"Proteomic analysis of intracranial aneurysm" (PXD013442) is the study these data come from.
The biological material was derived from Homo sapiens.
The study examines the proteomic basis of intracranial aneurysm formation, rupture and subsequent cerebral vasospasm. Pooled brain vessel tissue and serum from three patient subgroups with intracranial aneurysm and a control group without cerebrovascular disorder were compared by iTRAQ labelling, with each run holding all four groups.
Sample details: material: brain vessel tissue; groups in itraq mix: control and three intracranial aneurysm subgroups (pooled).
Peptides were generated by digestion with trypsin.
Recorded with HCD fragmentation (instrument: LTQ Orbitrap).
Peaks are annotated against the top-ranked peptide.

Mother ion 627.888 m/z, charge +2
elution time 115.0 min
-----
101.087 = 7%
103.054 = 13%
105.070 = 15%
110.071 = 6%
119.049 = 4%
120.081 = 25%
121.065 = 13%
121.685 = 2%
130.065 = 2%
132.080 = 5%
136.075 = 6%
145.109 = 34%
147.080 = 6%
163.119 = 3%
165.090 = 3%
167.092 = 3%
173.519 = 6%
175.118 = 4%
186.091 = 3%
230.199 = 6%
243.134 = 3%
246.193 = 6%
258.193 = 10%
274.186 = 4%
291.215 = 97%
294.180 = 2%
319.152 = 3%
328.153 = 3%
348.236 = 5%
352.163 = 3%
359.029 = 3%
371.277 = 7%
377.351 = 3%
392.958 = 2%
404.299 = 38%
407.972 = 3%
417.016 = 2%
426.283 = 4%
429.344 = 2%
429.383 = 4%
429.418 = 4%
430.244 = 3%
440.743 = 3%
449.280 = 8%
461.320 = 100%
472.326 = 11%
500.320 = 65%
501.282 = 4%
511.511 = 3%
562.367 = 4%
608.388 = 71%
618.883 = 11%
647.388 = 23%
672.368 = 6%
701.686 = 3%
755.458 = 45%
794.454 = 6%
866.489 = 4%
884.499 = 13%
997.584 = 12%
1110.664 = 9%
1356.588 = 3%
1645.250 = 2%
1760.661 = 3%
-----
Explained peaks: 291.215 is y1 +K[+144.1021], 404.299 is y2 +L, 461.320 is y3 +G, 608.388 is y4 +F, 755.458 is y5 +F, 884.499 is y6 +E, 997.584 is y7 +L, 258.193 is b1 +[+144.1021]-I, 371.277 is b2 +L, 500.320 is b3 +E, 647.388 is b4 +F, 794.454 is b5 +F, 274.186 is y1-NH3, 866.489 is y6-H2O, 230.199 is a1, 472.326 is a3, 618.883 is p-H2O^2, 243.134 is int(LE), 352.163 is int(FFG), 120.081 is immonium F, 145.109 is tag ion
Call: [+144.1021]-ILEFFGLK[+144.1021] - 0.99
Intensity explained: 75% | Cleavages seen: 7 of 7 | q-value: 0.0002 | Protein: Protein disulfide-isomerase (P4HB, P07237) | Position in protein: 301-308 | Organism: Homo sapiens | Observed mass: 1253.761 Da | Residues the ladder does not order: none